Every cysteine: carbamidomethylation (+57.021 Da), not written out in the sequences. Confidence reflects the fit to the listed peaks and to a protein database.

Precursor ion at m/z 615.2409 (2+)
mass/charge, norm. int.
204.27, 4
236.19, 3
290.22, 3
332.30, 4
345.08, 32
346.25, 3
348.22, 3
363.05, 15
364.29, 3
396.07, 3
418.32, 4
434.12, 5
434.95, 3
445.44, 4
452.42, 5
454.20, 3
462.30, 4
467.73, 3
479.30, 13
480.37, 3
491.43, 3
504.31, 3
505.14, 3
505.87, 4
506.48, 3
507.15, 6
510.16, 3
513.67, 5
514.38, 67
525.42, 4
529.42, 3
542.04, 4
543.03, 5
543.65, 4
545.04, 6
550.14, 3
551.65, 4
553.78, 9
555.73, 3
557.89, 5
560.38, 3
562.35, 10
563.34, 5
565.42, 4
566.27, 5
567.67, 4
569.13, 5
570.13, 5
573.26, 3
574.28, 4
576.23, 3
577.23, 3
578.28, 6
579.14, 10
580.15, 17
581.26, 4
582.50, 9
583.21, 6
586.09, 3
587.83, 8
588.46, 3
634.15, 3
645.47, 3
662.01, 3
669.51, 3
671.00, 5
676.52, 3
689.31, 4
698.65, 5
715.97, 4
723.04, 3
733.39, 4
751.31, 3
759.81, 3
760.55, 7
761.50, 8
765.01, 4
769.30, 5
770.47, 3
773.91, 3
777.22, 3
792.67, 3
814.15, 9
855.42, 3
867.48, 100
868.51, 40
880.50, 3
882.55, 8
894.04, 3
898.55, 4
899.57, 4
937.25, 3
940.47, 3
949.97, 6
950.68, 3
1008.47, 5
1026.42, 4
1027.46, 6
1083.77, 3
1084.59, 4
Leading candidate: DSCPCMFQGK
Chance of being right: 0.99
Mass error: -0.2 ppm
Bonds covered: 5 of 9
Order not fixed by the main ion series: D1-S2, P4-M6, G9-K10
What each peak is: 204.27 y2 | 332.30 y3 | 479.30 y4 | 867.48 y7 | 1027.46 y8 | 514.38 y8 2+ | 363.05 b3 | 751.31 b6 | 1026.42 b8 | 345.08 b3-H2O | 1008.47 b8-H2O | 480.37 y4 isotope | 868.51 y7 isotope

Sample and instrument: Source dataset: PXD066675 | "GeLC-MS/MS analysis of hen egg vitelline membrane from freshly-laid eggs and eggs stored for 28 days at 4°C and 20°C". Organism of origin: Gallus gallus. The sample: strain: Lohmann Tradition laying hens; material: egg vitelline membrane; time: 0 days (freshly laid); treatment: none (freshly laid). The enzyme used for digestion was trypsin. The mass spectrometer was LTQ Orbitrap Velos. Expect fragment mass errors of up to 0.5 m/z.